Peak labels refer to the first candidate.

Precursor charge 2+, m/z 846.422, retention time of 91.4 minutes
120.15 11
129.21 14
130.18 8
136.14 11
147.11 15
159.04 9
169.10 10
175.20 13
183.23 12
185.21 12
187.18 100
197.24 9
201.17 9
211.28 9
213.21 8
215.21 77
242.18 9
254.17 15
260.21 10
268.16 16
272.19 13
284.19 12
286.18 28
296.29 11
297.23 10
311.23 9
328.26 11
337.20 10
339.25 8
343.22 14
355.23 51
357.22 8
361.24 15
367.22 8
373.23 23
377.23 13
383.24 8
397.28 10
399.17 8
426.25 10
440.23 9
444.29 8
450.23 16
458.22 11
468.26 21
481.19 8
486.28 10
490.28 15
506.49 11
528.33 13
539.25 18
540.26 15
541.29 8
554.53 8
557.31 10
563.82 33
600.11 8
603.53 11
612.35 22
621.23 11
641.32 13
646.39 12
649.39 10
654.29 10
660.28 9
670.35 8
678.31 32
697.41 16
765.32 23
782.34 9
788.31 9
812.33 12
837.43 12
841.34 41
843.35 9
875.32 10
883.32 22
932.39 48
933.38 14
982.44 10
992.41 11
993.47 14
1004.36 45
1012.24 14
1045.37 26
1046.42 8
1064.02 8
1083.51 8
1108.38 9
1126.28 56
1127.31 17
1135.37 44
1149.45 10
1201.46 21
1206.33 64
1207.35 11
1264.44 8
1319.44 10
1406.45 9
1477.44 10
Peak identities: 187.18 [a2], 215.21 [b2], 1206.33 [y10], 355.23 [b4-H2O], 1004.36 [y8], 1135.37 [y9], 841.34 [y7], 678.31 [y6], 286.18 [b3], 373.23 [b4], 468.26 [b5-H2O], 539.25 [b6-H2O], 268.16 [b3-H2O], 490.28 [y4], 147.11 [y1], 361.24 [y3], 343.22 [y3-H2O], 837.43 [p-H2O 2+], 136.14 [immonium Y], 621.23 [y5], 1207.35 [y10 isotope], 458.22 [a5], 557.31 [b6], 486.28 [b5], 1319.44 [y11], 260.21 [y2], 197.24 [b2-H2O], 1406.45 [y12], 242.18 [y2-H2O], 670.35 [b7-H2O]
Match: TLASIAMYYGMETIK 0.99
Mods: none | Chemical formula: C76H122N16O23S2 | Monoisotopic mass: 1690.8310 Da | Backbone bonds with an ion: 13 of 14 | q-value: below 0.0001 | Source protein: Uncharacterized protein (SPN3US_0181, G5DES4) | Species: Salmonella phage | Observed mass: 1690.829 Da

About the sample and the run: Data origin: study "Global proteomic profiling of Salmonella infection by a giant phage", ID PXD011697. Sample organism: Salmonella phage SPN3US. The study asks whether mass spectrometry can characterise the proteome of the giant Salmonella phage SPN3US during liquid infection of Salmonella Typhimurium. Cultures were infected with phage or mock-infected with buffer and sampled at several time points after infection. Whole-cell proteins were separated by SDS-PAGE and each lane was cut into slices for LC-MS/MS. The digesting enzyme was trypsin. Data acquired on Orbitrap Fusion Lumos. Expect fragment mass errors of up to 0.5 m/z.